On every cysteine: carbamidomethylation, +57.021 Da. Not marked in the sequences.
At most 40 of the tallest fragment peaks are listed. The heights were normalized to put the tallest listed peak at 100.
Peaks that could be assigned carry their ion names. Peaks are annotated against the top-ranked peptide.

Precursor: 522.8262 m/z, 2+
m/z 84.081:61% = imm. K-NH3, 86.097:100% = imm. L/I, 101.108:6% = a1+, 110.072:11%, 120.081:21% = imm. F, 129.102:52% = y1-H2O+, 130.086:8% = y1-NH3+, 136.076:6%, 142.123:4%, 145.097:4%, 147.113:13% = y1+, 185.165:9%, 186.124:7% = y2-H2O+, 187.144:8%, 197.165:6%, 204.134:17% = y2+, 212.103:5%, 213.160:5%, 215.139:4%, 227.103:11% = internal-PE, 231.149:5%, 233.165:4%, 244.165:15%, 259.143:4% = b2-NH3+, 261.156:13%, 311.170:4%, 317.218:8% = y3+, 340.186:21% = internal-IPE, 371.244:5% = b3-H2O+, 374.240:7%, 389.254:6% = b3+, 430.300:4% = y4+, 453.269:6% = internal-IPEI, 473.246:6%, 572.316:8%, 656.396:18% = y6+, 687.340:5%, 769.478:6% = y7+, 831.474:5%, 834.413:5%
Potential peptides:
  KFIPEIIGK (0.99)
Modified residues: none | Chemical formula: C51H85N11O12 | Calculated monoisotopic mass: 1043.6379 Da | Bonds covered: 6 of 8 | Neutral mass: 1043.638 Da | Residues whose order the peaks leave open: K1-F2, P4-E5

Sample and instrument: Species sampled: Glycine max. Conditions of this sample: material: leaf; setting: growth chamber, vermiculite; time: 28 days after planting. Enzyme: trypsin. Instrument for these spectra: Q Exactive HF.